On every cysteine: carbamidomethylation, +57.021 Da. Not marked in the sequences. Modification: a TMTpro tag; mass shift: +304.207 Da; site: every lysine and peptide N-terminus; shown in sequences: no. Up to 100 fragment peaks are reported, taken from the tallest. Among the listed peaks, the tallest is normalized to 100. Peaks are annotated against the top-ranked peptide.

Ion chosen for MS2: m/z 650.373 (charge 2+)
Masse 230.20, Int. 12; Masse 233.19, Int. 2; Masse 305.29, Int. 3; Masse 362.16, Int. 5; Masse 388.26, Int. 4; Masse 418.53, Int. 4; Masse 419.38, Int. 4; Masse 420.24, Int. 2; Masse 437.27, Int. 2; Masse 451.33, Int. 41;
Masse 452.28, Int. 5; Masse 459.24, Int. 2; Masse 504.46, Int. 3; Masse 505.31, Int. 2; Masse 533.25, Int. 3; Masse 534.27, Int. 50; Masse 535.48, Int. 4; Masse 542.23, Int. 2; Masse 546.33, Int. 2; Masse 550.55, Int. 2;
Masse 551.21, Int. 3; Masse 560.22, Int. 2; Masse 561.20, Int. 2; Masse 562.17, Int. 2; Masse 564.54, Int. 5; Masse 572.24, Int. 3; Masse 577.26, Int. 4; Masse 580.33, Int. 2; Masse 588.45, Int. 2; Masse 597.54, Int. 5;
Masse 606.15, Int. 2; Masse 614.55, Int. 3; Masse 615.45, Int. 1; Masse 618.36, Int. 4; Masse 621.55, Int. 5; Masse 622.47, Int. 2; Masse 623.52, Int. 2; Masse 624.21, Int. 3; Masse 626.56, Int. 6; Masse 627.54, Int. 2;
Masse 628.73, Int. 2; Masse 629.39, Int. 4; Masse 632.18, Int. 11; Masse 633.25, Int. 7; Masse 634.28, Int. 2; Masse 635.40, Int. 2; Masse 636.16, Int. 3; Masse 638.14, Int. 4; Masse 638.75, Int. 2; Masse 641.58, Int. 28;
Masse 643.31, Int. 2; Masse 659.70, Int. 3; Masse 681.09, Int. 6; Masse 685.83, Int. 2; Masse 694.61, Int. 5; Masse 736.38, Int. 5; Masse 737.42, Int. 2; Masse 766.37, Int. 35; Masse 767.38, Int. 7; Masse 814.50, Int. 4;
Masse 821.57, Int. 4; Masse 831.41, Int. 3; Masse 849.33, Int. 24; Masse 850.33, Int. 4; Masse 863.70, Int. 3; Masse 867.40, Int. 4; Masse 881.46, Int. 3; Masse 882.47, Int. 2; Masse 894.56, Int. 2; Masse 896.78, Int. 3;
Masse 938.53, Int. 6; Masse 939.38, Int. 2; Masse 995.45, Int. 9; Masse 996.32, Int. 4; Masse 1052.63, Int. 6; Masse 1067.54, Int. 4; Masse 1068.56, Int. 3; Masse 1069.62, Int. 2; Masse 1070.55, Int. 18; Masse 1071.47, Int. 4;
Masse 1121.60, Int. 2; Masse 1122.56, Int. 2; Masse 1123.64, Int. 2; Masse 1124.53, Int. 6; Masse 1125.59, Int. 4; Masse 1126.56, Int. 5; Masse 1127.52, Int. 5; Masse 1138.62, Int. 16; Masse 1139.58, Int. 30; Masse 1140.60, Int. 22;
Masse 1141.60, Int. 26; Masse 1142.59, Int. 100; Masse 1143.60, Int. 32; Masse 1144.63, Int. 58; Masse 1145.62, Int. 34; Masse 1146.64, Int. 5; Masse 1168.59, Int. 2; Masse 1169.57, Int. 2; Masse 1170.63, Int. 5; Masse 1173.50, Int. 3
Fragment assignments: 451.33: y1 +K; 564.54: y2 +L; 766.37: y4 +DS; 881.46: y5 +D; 938.53: y6 +G; 362.16: b1 +G; 534.27: b3 +GD; 736.38: b5 +DS; 849.33: b6 +L; 831.41: b6-H2O; 641.58: parent-H2O++; 452.28: y1 isotope; 737.42: b5 isotope; 767.38: y4 isotope; 850.33: b6 isotope; 939.38: y6 isotope
Likeliest peptide: GGDDSLK
Assignment confidence: 0.90
Protein match: WD repeat-containing protein 70 (WDR70, Q9NW82) | Residues: 397-403 | Taxon: Homo sapiens | Observed mass: 1298.731 Da | Order not fixed by the main ion series: D4-S5

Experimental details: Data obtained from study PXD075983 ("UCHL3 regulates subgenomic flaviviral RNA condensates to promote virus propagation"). Derived from Homo sapiens. Experimental condition: strain: HEK293; material: streptavidin pulldown of cell lysate; extract: biotinylated proteins (BASU proximity labelling, streptavidin enrichment); mixed conditions: ZIKV sfRNA-BoxB or control RNA motif, Zika virus or mock infection. Proteins were proteolysed with trypsin. Fragment spectra were generated by CID and measured on Q Exactive HF. The fragment scans are low resolution (about ±0.5 m/z).